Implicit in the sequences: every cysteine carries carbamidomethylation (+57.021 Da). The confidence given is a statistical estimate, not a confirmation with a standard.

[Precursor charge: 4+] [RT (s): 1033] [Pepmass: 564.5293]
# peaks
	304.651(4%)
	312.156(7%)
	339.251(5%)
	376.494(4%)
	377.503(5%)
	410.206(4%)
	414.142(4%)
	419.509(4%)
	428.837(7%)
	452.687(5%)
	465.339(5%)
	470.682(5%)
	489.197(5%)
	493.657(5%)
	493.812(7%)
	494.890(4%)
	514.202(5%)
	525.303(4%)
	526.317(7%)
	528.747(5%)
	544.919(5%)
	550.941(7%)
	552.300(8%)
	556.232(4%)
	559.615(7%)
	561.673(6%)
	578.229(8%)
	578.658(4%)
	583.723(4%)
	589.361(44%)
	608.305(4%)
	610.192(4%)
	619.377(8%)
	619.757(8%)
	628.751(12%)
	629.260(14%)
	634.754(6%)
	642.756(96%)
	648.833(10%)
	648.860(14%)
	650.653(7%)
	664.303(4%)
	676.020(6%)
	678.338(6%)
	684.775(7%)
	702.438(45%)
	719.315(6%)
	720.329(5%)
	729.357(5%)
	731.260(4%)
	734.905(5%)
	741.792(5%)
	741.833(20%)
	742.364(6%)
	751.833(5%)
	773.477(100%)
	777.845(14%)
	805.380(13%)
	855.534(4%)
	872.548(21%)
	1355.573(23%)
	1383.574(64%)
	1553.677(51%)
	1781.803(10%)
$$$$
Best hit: TQSTQENSLQEVVAIDTLLK with a calcium ion in place of two protons (+37.947 Da); the site is not settled (0.40)
What each peak is:
y5: 589.361
y6: 702.438
y7: 773.477
y8: 872.548
b12: 1383.574
b14: 1553.677
b16: 1781.803
y8-NH3: 855.534
a12: 1355.573

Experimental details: The sample analysed here came from Saccharomyces cerevisiae. Recorded for this sample: genotype: wild type. The digest was prepared with trypsin.